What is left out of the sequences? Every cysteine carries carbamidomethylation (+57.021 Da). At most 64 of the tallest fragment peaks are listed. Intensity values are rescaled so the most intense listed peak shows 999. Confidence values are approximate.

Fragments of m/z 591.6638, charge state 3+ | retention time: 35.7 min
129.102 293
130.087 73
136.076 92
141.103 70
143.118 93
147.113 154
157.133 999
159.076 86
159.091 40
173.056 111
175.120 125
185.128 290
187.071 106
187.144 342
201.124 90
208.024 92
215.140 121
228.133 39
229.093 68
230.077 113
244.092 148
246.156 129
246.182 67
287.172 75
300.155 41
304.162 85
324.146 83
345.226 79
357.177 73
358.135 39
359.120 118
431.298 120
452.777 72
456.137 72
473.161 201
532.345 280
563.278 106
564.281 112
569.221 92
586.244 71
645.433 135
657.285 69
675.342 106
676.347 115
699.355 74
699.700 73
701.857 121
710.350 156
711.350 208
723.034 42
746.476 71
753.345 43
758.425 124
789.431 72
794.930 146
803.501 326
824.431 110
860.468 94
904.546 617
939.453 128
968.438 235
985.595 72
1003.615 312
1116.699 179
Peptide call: ALDNNELVTGTITGKVK
ID confidence: 99%
Chemical formula: C76H133N21O27 | Mass error: +0.9 ppm | Intensity explained: 63% | Bonds covered: 12 of 16
What each peak is: y1+ (147.11), y2+ (246.18), y4+ (431.30), y5+ (532.35), y6+ (645.43), y7+ (746.48), y8+ (803.50), y9+ (904.55), y9++ (452.78), y10+ (1003.62), y11+ (1116.70), y15++ (794.93), b2+ (185.13), b3+ (300.16), b6+ (657.29), y1-H2O+ (129.10), y1-NH3+ (130.09), y10-H2O+ (985.60), b7-NH3+ (753.35), a2+ (157.13), internal-TG (159.08), internal-TI-CO (187.14), internal-VT (201.12), internal-TI (215.14), internal-NN (229.09), internal-DN (230.08), internal-NE (244.09), internal-TGK (287.17), internal-NEL (357.18), internal-NNE (358.14), internal-DNNE (473.16)

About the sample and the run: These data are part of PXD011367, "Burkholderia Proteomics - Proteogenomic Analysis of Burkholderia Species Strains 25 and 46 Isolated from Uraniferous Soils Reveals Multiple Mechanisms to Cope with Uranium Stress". The origin of the sample is Burkholderia sp. H5.7(2011). Sample conditions: strain: SRS-46; genome: SAMN08567954; material: cells; treatment: uranyl nitrate; dose: 1000 µM uranium; time: 1 day; medium: 4 M medium with 0.04% yeast extract. Protease: trypsin. The mass spectrometer was Q Exactive.